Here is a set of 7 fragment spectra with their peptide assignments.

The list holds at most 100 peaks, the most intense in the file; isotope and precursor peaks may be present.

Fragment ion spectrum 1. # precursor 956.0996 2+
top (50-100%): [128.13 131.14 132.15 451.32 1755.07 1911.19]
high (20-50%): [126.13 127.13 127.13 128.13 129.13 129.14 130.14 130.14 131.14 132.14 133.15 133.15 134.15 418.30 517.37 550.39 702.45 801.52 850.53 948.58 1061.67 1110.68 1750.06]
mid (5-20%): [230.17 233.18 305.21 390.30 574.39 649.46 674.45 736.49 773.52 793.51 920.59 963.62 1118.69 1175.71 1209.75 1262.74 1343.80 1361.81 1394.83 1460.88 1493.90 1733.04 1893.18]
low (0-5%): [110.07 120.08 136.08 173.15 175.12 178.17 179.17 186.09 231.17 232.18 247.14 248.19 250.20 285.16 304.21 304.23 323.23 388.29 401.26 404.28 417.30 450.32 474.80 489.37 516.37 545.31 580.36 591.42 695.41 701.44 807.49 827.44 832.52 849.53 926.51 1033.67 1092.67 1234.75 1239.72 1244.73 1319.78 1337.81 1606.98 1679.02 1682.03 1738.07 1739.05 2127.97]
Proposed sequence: (+304.21)-LVGQVFLGGSVVK(+304.21)
Certainty: 99%
Alternatives: none close
Modified residues: a TMTpro tag on the N-terminus and a TMTpro tag on K13 | Mass error: -0.2 ppm | Matched intensity: 88% | Protein's organism: Python bivittatus | Order taken from the database: none
Fragment matches: 451.32 [y1], 550.39 [y2], 649.46 [y3], 736.49 [y4], 793.51 [y5], 850.53 [y6], 963.62 [y7], 1110.68 [y8], 1209.75 [y9], 1337.81 [y10], 1394.83 [y11], 1493.90 [y12], 418.30 [b1], 517.37 [b2], 574.39 [b3], 702.45 [b4], 801.52 [b5], 948.58 [b6], 1061.67 [b7], 1118.69 [b8], 1175.71 [b9], 1262.74 [b10], 1361.81 [b11], 1460.88 [b12], 832.52 [y6-H2O], 1092.67 [y8-H2O], 1244.73 [b10-H2O], 1343.80 [b11-H2O], 390.30 [a1], 489.37 [a2], 674.45 [a4], 773.52 [a5], 920.59 [a6], 1033.67 [a7], 1234.75 [a10], 1911.19 [precursor], 186.09 [GQ internal], 247.14 [VF internal], 285.16 [VGQ internal], 120.08 [immonium F], 305.21 [intact tag], 126.13 [reporter], 127.13 [reporter], 127.13 [reporter], 128.13 [reporter], 128.13 [reporter], 129.13 [reporter], 129.14 [reporter], 130.14 [reporter], 130.14 [reporter], 131.14 [reporter], 131.14 [reporter], 132.14 [reporter], 132.15 [reporter], 133.15 [reporter], 133.15 [reporter], 134.15 [reporter]

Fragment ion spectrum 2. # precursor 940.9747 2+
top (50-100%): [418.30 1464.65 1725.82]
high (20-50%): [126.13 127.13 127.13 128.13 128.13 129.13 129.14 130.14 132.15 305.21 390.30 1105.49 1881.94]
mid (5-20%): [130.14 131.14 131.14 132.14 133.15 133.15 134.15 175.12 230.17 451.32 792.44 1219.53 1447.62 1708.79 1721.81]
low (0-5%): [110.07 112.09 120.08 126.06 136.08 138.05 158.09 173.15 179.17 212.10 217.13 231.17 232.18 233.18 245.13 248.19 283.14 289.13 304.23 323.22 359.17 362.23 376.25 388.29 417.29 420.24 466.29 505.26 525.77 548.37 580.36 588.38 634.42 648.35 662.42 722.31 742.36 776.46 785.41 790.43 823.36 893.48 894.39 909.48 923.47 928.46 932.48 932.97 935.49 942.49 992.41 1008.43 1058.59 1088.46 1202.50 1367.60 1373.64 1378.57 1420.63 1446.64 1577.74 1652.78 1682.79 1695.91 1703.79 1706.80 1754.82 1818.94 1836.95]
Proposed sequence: (+304.21)-IPFNPNATGC(+57.02)GAAMR
Certainty: 99%
Alternatives: none close
Modified residues: a TMTpro tag on the N-terminus and carbamidomethylation on C10 | Mass error: -0.5 ppm | Matched intensity: 64% | Protein's organism: Python bivittatus | Order taken from the database: P2-F3, G9-C10, G11-M14
Fragment matches: 175.12 [y1], 505.26 [y5], 722.31 [y7], 823.36 [y8], 894.39 [y9], 1008.43 [y10], 1105.49 [y11], 1219.53 [y12], 418.30 [b1], 662.42 [b3], 776.46 [b4], 1058.59 [b7], 158.09 [y1-NH3], 289.13 [y2-NH3], 1088.46 [y11-NH3], 1202.50 [y12-NH3], 390.30 [a1], 634.42 [a3], 283.14 [PNA internal], 359.17 [PFN internal], 112.09 [immonium R-NH3], 120.08 [immonium F], 305.21 [intact tag], 126.13 [reporter], 127.13 [reporter], 127.13 [reporter], 128.13 [reporter], 128.13 [reporter], 129.13 [reporter], 129.14 [reporter], 130.14 [reporter], 130.14 [reporter], 131.14 [reporter], 131.14 [reporter], 132.14 [reporter], 132.15 [reporter], 133.15 [reporter], 133.15 [reporter], 134.15 [reporter]

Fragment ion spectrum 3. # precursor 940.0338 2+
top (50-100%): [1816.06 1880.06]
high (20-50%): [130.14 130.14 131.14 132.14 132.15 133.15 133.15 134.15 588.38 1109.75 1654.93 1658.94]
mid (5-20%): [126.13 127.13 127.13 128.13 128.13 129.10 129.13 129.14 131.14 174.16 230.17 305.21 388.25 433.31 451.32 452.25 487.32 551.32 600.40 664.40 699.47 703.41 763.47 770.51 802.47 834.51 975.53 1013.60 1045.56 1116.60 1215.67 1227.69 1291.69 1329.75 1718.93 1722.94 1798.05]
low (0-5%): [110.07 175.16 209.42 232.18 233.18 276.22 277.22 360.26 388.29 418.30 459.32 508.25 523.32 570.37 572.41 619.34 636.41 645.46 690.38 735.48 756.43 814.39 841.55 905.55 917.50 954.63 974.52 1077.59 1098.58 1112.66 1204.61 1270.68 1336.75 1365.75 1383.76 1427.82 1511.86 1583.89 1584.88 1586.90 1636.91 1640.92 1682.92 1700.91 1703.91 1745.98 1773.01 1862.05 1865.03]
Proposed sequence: (+304.21)-M(+15.99)VLVAAGDVDHK(+304.21)
Certainty: 99%
Alternatives: none close
Modified residues: a TMTpro tag on the N-terminus, oxidation on M1 and a TMTpro tag on K12 | Mass error: +0.0 ppm | Matched intensity: 62% | Protein's organism: Python bivittatus | Order taken from the database: none
Fragment matches: 451.32 [y1], 588.38 [y2], 703.41 [y3], 802.47 [y4], 917.50 [y5], 974.52 [y6], 1045.56 [y7], 1116.60 [y8], 1215.67 [y9], 1427.82 [y11], 452.25 [b1], 551.32 [b2], 664.40 [b3], 763.47 [b4], 834.51 [b5], 905.55 [b6], 1077.59 [b8], 1291.69 [b10], 433.31 [y1-H2O], 570.37 [y2-H2O], 1098.58 [y8-H2O], 487.32 [b2-CH4SO], 600.40 [b3-CH4SO], 699.47 [b4-CH4SO], 770.51 [b5-CH4SO], 841.55 [b6-CH4SO], 1013.60 [b8-CH4SO], 1112.66 [b9-CH4SO], 1227.69 [b10-CH4SO], 523.32 [a2], 636.41 [a3], 735.48 [a4], 110.07 [immonium H], 305.21 [intact tag], 126.13 [reporter], 127.13 [reporter], 127.13 [reporter], 128.13 [reporter], 128.13 [reporter], 129.13 [reporter], 129.14 [reporter], 130.14 [reporter], 130.14 [reporter], 131.14 [reporter], 131.14 [reporter], 132.14 [reporter], 132.15 [reporter], 133.15 [reporter], 133.15 [reporter], 134.15 [reporter], 975.53 [y6 M+1]

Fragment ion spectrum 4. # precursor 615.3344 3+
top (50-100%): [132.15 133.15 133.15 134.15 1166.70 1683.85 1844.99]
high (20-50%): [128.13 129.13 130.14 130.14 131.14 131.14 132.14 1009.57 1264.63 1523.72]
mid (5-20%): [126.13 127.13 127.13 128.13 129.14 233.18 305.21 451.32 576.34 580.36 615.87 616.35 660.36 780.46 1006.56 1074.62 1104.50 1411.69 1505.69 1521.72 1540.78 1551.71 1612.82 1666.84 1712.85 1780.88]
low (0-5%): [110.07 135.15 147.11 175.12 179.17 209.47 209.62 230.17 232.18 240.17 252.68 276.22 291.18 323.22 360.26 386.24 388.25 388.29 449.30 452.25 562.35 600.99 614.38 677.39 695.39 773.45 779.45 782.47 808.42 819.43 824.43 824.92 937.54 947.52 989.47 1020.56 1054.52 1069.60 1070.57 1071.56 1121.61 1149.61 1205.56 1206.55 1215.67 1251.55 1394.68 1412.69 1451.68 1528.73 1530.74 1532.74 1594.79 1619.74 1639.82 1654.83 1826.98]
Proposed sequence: (+304.21)-SREITEEDEK(+304.21)
Certainty: 90%
Alternatives: none close
Modified residues: a TMTpro tag on the N-terminus and a TMTpro tag on K10 | Mass error: -0.4 ppm | Matched intensity: 57% | Protein's organism: Python bivittatus | Order taken from the database: S1-E3, T5-E6
Fragment matches: 451.32 [y1], 580.36 [y2], 695.39 [y3], 824.43 [y4], 1054.52 [y6], 677.39 [b3], 1020.56 [b6], 1149.61 [b7], 1264.63 [b8], 562.35 [y2-H2O], 660.36 [b3-NH3], 773.45 [b4-NH3], 1121.61 [a7], 305.21 [intact tag], 126.13 [reporter], 127.13 [reporter], 127.13 [reporter], 128.13 [reporter], 128.13 [reporter], 129.13 [reporter], 129.14 [reporter], 130.14 [reporter], 130.14 [reporter], 131.14 [reporter], 131.14 [reporter], 132.14 [reporter], 132.15 [reporter], 133.15 [reporter], 133.15 [reporter], 134.15 [reporter], 135.15 [reporter]

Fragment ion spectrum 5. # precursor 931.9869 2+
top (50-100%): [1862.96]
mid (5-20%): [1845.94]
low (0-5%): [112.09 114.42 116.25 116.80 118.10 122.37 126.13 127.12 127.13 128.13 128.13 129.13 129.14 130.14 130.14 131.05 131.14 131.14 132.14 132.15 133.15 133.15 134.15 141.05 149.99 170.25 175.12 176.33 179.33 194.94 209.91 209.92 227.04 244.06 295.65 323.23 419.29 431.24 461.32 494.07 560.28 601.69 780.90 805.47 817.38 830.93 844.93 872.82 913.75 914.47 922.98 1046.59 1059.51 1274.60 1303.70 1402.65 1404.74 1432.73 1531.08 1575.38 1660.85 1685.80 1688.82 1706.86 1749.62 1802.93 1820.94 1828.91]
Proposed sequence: (+304.21)-RQSQLEQEEQQR
Certainty: 90%
Alternatives: none close
Modified residues: a TMTpro tag on the N-terminus | Mass error: +1.4 ppm | Matched intensity: 77% | Protein's organism: Python bivittatus | Order taken from the database: S3-Q4, L5-E6, Q7-E8
Fragment matches: 175.12 [y1], 431.24 [y3], 560.28 [y4], 817.38 [y6], 1059.51 [y8], 1274.60 [y10], 1402.65 [y11], 461.32 [b1], 1046.59 [b6], 1303.70 [b8], 1432.73 [b9], 780.90 [b10++], 1688.82 [b11], 844.93 [b11++], 1404.74 [a9], 1660.85 [a11], 922.98 [precursor-H2O++], 1862.96 [precursor], 112.09 [immonium R-NH3], 126.13 [reporter], 127.12 [reporter], 127.13 [reporter], 128.13 [reporter], 128.13 [reporter], 129.13 [reporter], 129.14 [reporter], 130.14 [reporter], 130.14 [reporter], 131.14 [reporter], 131.14 [reporter], 132.14 [reporter], 132.15 [reporter], 133.15 [reporter], 133.15 [reporter], 134.15 [reporter]

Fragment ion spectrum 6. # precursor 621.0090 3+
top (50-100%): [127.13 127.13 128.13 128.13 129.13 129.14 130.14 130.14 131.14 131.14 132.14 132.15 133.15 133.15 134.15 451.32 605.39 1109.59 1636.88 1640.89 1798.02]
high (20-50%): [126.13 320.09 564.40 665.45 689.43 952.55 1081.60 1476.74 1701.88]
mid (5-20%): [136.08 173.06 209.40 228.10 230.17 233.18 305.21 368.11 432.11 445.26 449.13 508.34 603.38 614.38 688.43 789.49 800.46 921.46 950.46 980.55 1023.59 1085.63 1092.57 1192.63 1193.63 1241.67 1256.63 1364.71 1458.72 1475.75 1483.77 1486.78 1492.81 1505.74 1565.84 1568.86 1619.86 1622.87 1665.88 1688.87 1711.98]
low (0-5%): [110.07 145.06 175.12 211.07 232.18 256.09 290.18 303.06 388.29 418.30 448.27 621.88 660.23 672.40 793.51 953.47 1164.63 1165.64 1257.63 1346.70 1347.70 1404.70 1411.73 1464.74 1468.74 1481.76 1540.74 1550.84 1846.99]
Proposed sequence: (+304.21)-LRDQYEM(+15.99)PGK(+304.21)
Certainty: 99%
Alternatives: none close
Modified residues: a TMTpro tag on the N-terminus, oxidation on M7 and a TMTpro tag on K10 | Mass error: -0.5 ppm | Matched intensity: 67% | Protein's organism: Python bivittatus | Order taken from the database: R2-D3, Q4-Y5
Fragment matches: 451.32 [y1], 508.34 [y2], 605.39 [y3], 418.30 [b1], 689.43 [b3], 980.55 [b5], 1109.59 [b6], 1256.63 [b7], 688.43 [y4-CH4SO], 672.40 [b3-NH3], 800.46 [b4-NH3], 1092.57 [b6-NH3], 1192.63 [b7-CH4SO], 1346.70 [b9-CH4SO], 952.55 [a5], 1081.60 [a6], 136.08 [immonium Y], 305.21 [intact tag], 126.13 [reporter], 127.13 [reporter], 127.13 [reporter], 128.13 [reporter], 128.13 [reporter], 129.13 [reporter], 129.14 [reporter], 130.14 [reporter], 130.14 [reporter], 131.14 [reporter], 131.14 [reporter], 132.14 [reporter], 132.15 [reporter], 133.15 [reporter], 133.15 [reporter], 134.15 [reporter], 1193.63 [b7-CH4SO M+1], 1257.63 [b7 M+1], 1347.70 [b9-CH4SO M+1]

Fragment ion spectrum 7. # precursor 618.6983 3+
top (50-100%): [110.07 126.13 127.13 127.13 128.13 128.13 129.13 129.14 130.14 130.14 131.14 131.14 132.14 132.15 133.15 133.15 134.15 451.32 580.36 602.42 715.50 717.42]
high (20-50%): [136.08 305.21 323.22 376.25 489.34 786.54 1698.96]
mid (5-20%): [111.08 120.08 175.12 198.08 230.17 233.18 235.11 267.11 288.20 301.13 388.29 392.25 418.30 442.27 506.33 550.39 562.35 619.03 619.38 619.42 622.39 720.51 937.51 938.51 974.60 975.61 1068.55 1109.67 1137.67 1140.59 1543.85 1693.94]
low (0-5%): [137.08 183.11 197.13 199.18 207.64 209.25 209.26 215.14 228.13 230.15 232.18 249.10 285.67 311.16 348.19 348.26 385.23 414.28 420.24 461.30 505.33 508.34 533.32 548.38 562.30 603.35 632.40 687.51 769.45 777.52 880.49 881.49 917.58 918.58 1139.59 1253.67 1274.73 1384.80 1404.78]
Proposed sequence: (+304.21)-ALLIAMGYHEK(+304.21)
Certainty: 99%
Alternatives: none close
Modified residues: a TMTpro tag on the N-terminus and a TMTpro tag on K11 | Mass error: +0.0 ppm | Matched intensity: 82% | Protein's organism: Python bivittatus | Order taken from the database: none
Fragment matches: 451.32 [y1], 580.36 [y2], 717.42 [y3], 880.49 [y4], 937.51 [y5], 1068.55 [y6], 1139.59 [y7], 376.25 [b1], 489.34 [b2], 602.42 [b3], 715.50 [b4], 786.54 [b5], 917.58 [b6], 974.60 [b7], 1137.67 [b8], 1274.73 [b9], 562.35 [y2-H2O], 348.26 [a1], 687.51 [a4], 1109.67 [a8], 249.10 [HE-H2O internal], 267.11 [HE internal], 301.13 [YH internal], 110.07 [immonium H], 136.08 [immonium Y], 305.21 [intact tag], 126.13 [reporter], 127.13 [reporter], 127.13 [reporter], 128.13 [reporter], 128.13 [reporter], 129.13 [reporter], 129.14 [reporter], 130.14 [reporter], 130.14 [reporter], 131.14 [reporter], 131.14 [reporter], 132.14 [reporter], 132.15 [reporter], 133.15 [reporter], 133.15 [reporter], 134.15 [reporter], 111.08 [immonium H M+1], 137.08 [immonium Y M+1], 938.51 [y5 M+1]

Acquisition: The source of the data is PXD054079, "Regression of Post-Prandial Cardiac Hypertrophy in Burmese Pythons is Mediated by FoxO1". Organism(s): Python bivittatus. The proteins underwent trypsin digestion. Which instrument? Q Exactive HF-X. Fragment m/z values are singly charged equivalents where a charge could be assigned, and as recorded otherwise.